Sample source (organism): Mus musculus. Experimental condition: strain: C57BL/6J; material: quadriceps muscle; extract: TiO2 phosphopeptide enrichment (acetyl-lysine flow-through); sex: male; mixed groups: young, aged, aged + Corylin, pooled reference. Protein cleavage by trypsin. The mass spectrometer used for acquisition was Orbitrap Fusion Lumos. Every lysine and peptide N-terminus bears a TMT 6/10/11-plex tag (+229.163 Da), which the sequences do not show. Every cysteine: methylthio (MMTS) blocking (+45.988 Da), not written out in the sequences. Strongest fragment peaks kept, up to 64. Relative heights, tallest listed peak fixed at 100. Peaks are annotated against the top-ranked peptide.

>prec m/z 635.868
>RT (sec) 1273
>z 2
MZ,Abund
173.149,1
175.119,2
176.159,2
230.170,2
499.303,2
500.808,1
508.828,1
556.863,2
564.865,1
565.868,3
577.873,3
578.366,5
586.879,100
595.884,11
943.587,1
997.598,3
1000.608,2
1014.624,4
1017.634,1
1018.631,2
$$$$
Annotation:
- y1 +R, 175.119
- y5-H3PO4, 499.303
- prec-H3PO4²⁺, 586.879
- cleaved tag, 230.170
Putative peptide: SKGIAT[Phospho]R
ID confidence: medium, 65%
Competing matches: S[Phospho]KGIATR (very low, 20%)